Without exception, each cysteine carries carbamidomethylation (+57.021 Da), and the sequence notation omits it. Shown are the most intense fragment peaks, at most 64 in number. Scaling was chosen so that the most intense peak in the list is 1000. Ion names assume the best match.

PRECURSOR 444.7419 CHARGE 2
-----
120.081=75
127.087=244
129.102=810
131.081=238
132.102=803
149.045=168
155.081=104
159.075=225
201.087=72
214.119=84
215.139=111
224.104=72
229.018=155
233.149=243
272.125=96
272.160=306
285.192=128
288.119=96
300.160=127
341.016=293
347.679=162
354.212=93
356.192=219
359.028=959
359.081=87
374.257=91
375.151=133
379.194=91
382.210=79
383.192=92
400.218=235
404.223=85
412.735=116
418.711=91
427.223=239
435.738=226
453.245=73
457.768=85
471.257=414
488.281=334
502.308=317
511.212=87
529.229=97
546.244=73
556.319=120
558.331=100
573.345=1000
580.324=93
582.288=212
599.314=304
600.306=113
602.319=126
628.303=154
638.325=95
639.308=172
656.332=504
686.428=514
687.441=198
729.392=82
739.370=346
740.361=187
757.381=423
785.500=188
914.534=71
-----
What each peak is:
| m/z | ion |
|---|---|
| 132.102 | y1 |
| 215.139 | y2-H2O |
| 233.149 | y2 |
| 272.125 | internal-GVD |
| 272.160 | y3-H2O |
| 285.192 | b3 |
| 300.160 | b6++ |
| 379.194 | b8++ |
| 382.210 | b4-H2O |
| 383.192 | b4-NH3 |
| 400.218 | b4 |
| 435.738 | prec-H2O++ |
| 453.245 | b5-H2O |
| 471.257 | b5 |
| 582.288 | b6-NH3 |
| 599.314 | b6 |
| 638.325 | b7-H2O |
| 639.308 | b7-NH3 |
| 656.332 | b7 |
| 729.392 | a8 |
| 739.370 | b8-H2O |
| 740.361 | b8-NH3 |
| 757.381 | b8 |
Best match: KGVDAQGTL (99%)
Modifications: none
Molecular formula: C37H65N11O14
Theoretical neutral mass: 887.4712 Da
Matched intensity: 38%
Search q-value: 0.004
Protein's organism: Homo sapiens

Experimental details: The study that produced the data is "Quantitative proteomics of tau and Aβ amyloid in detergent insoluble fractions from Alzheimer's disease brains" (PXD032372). Source organism: Homo sapiens. Experimental condition: material: frontal cortex; clinical group: Alzheimer's disease. Protein digestion was performed with Lys-N. Spectra were recorded on Orbitrap Eclipse using HCD fragmentation.